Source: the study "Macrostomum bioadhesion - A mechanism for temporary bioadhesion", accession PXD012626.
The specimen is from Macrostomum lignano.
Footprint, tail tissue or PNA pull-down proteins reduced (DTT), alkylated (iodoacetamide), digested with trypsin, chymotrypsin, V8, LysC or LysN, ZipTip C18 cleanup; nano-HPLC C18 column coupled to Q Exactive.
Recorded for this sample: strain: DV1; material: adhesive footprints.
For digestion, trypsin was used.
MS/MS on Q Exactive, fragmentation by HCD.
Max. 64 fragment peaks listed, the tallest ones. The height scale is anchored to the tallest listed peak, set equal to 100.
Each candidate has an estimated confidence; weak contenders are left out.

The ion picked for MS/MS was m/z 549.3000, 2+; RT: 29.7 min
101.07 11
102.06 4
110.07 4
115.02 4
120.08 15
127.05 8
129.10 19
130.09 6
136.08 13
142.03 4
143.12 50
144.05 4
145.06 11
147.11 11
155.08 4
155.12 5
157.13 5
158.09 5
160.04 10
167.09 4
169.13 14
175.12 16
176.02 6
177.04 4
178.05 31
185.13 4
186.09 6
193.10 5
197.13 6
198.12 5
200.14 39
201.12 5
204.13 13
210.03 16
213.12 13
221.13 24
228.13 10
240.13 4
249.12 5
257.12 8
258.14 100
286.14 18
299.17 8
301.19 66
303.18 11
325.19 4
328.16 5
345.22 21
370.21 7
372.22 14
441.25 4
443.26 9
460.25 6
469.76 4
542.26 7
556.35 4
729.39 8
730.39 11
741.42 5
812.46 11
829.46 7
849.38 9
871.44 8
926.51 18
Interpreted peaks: y1 +K = 147.11; y2 +G = 204.13; y3 +P = 301.19; y4 +A = 372.22; y5 +A = 443.26; y6 +I = 556.35; y8 +NA = 741.42; y9 +A = 812.46; b2 +[Carbamidomethyl]-DI = 286.14; b5 +ANA = 542.26; y1-H2O = 129.10; y1-NH3 = 130.09; a1 = 145.06; a2 = 258.14; int. AAP = 240.13; int. ANA = 257.12; int. IAN = 299.17; int. IANA = 370.21
Proposed peptides:
1. [Carbamidomethyl]-DIANAIAAPGK, probability 65%
2. D[Carbamidomethyl]IANAIAAPGK, probability 5%
Same sequence; the site is what is uncertain.
Precursor neutral mass: 1096.585 Da